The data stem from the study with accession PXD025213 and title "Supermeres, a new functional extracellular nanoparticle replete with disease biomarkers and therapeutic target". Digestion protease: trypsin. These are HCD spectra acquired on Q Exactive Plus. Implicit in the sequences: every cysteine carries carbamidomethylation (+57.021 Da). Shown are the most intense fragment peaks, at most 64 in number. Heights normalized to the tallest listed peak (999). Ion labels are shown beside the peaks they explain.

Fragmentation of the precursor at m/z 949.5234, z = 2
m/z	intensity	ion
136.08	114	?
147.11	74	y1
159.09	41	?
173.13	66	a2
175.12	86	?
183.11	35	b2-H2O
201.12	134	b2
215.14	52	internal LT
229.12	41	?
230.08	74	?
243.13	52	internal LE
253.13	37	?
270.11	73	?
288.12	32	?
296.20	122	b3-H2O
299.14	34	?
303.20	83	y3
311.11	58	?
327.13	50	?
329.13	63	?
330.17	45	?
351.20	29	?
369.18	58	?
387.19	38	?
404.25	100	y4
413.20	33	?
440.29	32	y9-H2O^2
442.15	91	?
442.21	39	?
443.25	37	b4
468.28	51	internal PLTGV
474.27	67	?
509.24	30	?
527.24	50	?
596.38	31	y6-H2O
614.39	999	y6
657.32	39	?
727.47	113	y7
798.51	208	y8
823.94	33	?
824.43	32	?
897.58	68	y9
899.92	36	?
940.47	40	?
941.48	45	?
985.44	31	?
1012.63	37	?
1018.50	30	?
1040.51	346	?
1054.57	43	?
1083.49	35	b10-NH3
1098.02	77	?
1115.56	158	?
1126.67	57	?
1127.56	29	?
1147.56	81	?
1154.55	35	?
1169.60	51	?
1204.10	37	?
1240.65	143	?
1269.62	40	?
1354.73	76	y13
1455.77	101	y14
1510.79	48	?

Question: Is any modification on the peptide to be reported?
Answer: No.

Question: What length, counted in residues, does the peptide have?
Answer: 18 residues long.

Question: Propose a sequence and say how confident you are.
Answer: ISLETNNNDVAIPLTGVK (99%)

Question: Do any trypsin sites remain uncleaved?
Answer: No missed sites.